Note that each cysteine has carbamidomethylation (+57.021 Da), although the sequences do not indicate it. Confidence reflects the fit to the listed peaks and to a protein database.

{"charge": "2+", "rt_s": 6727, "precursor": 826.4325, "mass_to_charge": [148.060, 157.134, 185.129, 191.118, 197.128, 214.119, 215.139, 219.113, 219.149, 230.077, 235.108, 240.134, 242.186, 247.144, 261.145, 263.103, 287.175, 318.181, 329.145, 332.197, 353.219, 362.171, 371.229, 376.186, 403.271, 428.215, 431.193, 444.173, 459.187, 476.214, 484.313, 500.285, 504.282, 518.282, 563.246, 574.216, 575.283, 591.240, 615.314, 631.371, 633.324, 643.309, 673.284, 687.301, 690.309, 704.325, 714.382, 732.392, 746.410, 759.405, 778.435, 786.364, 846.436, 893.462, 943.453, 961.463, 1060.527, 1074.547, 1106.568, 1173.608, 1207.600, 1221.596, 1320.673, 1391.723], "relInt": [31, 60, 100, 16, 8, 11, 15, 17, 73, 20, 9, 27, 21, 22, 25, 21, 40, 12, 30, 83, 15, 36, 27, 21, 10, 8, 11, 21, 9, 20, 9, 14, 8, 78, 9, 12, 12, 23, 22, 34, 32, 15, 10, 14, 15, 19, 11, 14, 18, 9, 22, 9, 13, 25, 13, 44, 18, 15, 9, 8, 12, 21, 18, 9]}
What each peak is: 148.060 -> y(1) +E, 261.145 -> y(2) +L, 518.282 -> y(4) +KE, 631.371 -> y(5) +L, 778.435 -> y(6) +F, 893.462 -> y(7) +D, 1106.568 -> y(9) +NV, 1221.596 -> y(10) +D, 1320.673 -> y(11) +V, 185.129 -> b(2) +LA, 332.197 -> b(3) +F, 759.405 -> b(7), 1391.723 -> b(12), 643.309 -> b(6)-NH3, 157.134 -> a(2), 318.181 -> internal AFV, 329.145 -> internal VDN, 353.219 -> internal LKE-H2O, 362.171 -> internal FVD, 371.229 -> internal LKE, 376.186 -> internal DFL, 428.215 -> internal VDNV, 444.173 -> internal DNVD, 476.214 -> internal FVDN, 484.313 -> internal LKEL, 504.282 -> internal DFLK
Proposed peptide: LAFVDNVDFLKELE
Confidence: near certain, 99%
Could also be: nothing close
Elemental formula: C77H118N16O24; Calculated monoisotopic mass: 1650.8505 Da; Backbone bonds with an ion: 10 of 13; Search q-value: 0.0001; Protein: lactoylglutathione lyase (KK1_011382, A0A151TDQ1); Protein positions: 292-305; Species: Cajanus cajan; Neutral mass: 1650.850 Da; Order not shown by the fragments: L1-A2, N6-V7, K11-E12

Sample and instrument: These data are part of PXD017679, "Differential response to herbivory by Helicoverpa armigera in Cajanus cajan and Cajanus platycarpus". The sample was obtained from Cajanus cajan. Experimental condition: material: leaf. Protein digestion was performed with trypsin. Which instrument? Q Exactive HF.